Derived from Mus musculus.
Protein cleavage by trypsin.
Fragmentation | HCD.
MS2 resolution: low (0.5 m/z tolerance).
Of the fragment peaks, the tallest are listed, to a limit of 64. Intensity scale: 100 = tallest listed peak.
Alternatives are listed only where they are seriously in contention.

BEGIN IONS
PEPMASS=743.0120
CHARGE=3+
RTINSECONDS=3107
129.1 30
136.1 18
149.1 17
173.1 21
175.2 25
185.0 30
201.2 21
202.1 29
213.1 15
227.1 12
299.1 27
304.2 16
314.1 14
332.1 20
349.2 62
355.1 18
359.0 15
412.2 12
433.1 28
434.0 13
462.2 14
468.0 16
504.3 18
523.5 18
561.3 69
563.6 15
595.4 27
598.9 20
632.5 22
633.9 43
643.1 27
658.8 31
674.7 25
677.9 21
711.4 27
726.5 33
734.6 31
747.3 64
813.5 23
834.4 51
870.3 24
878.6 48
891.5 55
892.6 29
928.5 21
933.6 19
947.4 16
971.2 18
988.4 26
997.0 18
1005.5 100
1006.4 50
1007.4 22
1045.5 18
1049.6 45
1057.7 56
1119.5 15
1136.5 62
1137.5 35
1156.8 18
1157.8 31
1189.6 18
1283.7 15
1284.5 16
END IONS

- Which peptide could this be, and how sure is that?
  1. IGDSVVRNSFM[Oxidation]NGSWGAEER | secure, 99%

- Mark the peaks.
    1005.5 y9
  561.3 y5
  747.3 y6
  1057.7 y19²⁺
  891.5 y8
  834.4 y7
  1006.4 y9 isotope
  878.6 y15²⁺
  892.6 y8 isotope
  433.1 y3
  988.4 y9-NH3
  175.2 y1
  813.5 a8
  928.5 b9
  355.1 b4-H2O
  504.3 y4
  304.2 y2

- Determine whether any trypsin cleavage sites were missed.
  1, namely after R7.

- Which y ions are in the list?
  y1, y2, y3, y4, y5, y6, y7, y8, y9, y15 and y19.

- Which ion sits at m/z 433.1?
  Identity of m/z 433.1: y3 - the last 3 residues (EER), charge 1+.